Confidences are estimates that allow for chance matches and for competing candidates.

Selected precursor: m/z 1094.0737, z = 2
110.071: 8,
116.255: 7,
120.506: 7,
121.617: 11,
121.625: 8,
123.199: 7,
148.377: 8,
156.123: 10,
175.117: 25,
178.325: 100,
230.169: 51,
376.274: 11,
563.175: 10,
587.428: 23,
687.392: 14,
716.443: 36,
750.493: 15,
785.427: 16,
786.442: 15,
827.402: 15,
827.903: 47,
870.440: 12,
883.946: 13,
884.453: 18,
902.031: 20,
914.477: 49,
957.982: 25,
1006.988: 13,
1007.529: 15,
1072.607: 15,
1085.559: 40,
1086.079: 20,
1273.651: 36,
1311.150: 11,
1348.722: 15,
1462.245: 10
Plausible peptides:
1) [TMT6plex]-K[TMT6plex]YFTC[Carbamidomethyl]DEGHGIFVR, confident
Modified residues: a TMT 6/10/11-plex tag on the N-terminus, a TMT 6/10/11-plex tag on K1 and carbamidomethylation on C5; Molecular formula: C94[13C]8H153N23[15N]2O26S; Mass error: -0.9 ppm; Intensity explained: 41%; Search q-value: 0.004; Order not shown by the fragments: F3-D6, G8-G10, F12-V13
Annotated peaks:
- imm H, 110.07
- y1, 175.12
- intact tag, 230.17
- b1, 587.43
- b2, 750.49
- y7, 785.43
- b10^2+, 827.40
- b11^2+, 883.95
- b11^2+ M+1, 884.45
- y8, 914.48
- parent-NH3^2+, 1085.56
- b6, 1273.65

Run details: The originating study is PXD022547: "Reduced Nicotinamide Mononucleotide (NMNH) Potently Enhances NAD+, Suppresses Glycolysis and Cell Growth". The sample under study is from Homo sapiens. Conditions of this sample: material: cultured cells. Enzyme: trypsin. Setup: Orbitrap Fusion Lumos, HCD.